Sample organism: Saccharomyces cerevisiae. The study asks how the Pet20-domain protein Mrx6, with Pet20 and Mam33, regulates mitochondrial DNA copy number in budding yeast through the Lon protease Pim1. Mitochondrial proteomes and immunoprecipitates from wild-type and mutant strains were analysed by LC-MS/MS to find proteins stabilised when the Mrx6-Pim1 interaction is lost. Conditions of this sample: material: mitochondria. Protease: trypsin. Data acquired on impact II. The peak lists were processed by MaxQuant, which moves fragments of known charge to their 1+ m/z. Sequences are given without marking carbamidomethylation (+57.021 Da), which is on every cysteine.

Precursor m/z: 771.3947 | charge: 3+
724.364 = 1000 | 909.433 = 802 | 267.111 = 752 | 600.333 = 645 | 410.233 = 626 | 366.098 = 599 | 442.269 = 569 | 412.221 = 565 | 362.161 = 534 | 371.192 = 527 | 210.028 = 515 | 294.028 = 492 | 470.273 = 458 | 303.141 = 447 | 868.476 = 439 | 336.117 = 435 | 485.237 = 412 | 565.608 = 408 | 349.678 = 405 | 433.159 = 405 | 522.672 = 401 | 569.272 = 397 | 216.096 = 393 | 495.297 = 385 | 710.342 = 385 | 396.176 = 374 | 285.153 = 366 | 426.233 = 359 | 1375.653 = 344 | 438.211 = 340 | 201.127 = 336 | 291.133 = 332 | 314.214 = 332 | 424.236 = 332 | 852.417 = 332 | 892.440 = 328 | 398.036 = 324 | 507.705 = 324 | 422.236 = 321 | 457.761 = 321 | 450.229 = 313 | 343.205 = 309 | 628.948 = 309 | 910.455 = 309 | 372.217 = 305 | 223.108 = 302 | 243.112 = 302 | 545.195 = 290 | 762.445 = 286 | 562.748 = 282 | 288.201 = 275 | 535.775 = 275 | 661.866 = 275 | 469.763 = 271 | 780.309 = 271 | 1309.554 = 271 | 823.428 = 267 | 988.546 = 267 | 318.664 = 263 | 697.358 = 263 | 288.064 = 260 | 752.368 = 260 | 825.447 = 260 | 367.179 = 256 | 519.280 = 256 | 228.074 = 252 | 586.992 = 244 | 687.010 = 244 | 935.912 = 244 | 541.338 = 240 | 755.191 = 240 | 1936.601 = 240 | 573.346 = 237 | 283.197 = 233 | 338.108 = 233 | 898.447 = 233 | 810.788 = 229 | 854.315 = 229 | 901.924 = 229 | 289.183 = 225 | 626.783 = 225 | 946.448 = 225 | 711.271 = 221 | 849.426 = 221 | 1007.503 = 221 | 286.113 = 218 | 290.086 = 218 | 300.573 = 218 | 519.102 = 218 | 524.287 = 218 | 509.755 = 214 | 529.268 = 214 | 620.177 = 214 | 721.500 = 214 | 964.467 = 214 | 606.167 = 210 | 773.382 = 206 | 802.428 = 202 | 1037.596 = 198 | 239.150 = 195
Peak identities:
y2-NH3: 201.127
y3: 289.183
b4: 442.269
b5-H2O: 495.297
b6: 600.333
y7: 724.364
b9: 825.447
y8: 852.417
y9: 909.433
Peptide matches: {"IINTASPAGLFGNFGQANYSAAK": "90%"}
Modifications: none
Calculated monoisotopic mass: 2311.1597 Da
Precursor error: +1.1 ppm
Bond coverage: 7 of 22
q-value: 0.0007
Source protein: Peroxisomal hydratase-dehydrogenase-epimerase (FOX2, Q02207)
Measured neutral mass: 2311.162 Da